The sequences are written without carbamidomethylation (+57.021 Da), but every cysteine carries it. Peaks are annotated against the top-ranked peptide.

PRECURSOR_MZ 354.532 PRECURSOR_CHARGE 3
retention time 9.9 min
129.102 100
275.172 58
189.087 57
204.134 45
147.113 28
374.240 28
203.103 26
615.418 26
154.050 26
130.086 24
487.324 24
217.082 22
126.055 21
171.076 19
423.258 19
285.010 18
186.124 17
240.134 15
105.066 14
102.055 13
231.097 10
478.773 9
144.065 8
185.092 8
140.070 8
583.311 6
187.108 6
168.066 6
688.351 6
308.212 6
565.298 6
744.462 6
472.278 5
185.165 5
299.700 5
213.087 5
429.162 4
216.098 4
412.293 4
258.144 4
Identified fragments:
- 147.113: y1 +K
- 204.134: y2 +G
- 275.172: y3 +A
- 374.240: y4 +V
- 487.324: y5 +L
- 615.418: y6 +K
- 308.212: y6^2+
- 744.462: y7 +E
- 423.258: y8^2+ +T
- 217.082: b2 +SQ[+0.9840]
- 688.351: b6
- 129.102: y1-18
- 130.086: y1-17
- 186.124: y2-18
- 187.108: y2-17
- 258.144: y3-17
- 299.700: y6-17^2+
- 478.773: y9-18^2+
- 429.162: b4-18
- 189.087: a2
- 203.103: internal Q[+0.9840]T-28
- 213.087: internal Q[+0.9840]T-18
- 231.097: internal Q[+0.9840]T
- 412.293: internal KLVA
- 472.278: internal TEKL
- 102.055: imm E
Match: SQ[+0.9840]TEKLVAGK
Estimated confidence: 0.99
Modifications: deamidation on Q2
Formula: C45H80N12O17
Calculated mass: 1060.5764 Da
Bonds covered: 8 of 9
Protein match: Semenogelin-1 (SEMG1, P04279)
Position in protein: 376-385
Taxon: Homo sapiens
Measured neutral mass: 1060.574 Da

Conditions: The sample was taken from Homo sapiens. Sample details: material: ejaculated spermatozoa. Fragmented by HCD.